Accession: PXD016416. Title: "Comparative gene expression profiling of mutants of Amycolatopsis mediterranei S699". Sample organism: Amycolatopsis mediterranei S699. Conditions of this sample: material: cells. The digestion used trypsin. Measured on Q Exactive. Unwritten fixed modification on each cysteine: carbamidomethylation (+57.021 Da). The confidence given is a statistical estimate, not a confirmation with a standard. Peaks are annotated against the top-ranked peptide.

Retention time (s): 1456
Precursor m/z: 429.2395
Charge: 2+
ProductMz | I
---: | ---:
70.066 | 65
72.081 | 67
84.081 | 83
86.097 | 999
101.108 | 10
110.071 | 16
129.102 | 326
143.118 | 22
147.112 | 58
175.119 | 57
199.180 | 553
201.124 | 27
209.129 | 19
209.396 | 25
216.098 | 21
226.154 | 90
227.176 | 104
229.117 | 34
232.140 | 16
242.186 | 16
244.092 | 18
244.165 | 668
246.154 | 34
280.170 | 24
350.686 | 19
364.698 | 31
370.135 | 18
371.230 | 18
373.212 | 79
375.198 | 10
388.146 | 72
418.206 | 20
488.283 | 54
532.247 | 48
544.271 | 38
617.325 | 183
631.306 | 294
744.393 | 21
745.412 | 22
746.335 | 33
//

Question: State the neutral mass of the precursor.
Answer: Neutral mass = 2 × (m/z − 1.00728) = 856.464 Da.

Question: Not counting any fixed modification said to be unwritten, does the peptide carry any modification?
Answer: Nope.

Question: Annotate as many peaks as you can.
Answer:
y(1) +K 147.11
y(2) +P 244.17
y(6) 544.27
y(7) +S 631.31
y(8) +I 744.39
b(2) +LI 227.18
b(4) +SG 371.23
y(1)-H2O 129.10
y(2)-H2O 226.15
a(2) 199.18
internal IS 201.12
internal SGA 216.10
internal AGD 244.09
immonium P 70.07
immonium K-NH3 84.08
immonium L/I 86.10
immonium K 101.11

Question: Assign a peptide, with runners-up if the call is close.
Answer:
1. LISGAGDPK, 99%

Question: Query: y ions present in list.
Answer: y1, y2, y6, y7 and y8.